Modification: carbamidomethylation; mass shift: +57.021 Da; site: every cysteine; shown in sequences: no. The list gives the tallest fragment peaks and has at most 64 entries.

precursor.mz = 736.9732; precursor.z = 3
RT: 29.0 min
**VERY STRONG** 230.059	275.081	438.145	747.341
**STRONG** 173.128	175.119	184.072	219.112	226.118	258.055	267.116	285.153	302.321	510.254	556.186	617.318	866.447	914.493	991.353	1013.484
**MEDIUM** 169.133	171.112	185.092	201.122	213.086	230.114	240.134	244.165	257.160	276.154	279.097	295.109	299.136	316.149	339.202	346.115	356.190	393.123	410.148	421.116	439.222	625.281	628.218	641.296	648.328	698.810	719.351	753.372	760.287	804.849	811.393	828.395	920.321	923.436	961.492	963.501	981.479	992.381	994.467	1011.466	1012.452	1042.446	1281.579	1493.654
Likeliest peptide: CNYYDPDGNEDLKDAYEK (0.99)
Molecular formula: C94H133N23O37S; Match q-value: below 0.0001; Precursor neutral mass: 2207.898 Da
Peaks accounted for: b2-NH3 = 258.055; b2 = 275.081; y2 = 276.154; a3 = 410.148; b3-NH3 = 421.116; b3 = 438.145; y3 = 439.222; y4 = 510.254; y5 = 625.281; PDGNED internal = 628.218; y11++ = 641.296; y12++ = 698.810; y13++ = 747.341; y6 = 753.372; y14++ = 804.849; y7 = 866.447; y8 = 981.479; y11 = 1281.579; y13 = 1493.654

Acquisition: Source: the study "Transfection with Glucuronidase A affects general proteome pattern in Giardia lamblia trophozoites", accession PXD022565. Sampled organism(s): Giardia duodenalis assemblage B. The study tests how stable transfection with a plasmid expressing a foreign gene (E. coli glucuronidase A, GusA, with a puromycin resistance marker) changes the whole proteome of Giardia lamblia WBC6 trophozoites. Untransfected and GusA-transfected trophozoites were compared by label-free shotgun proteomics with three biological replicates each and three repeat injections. Digestion protease: trypsin. The instrument was Q Exactive HF, and the fragmentation method was HCD.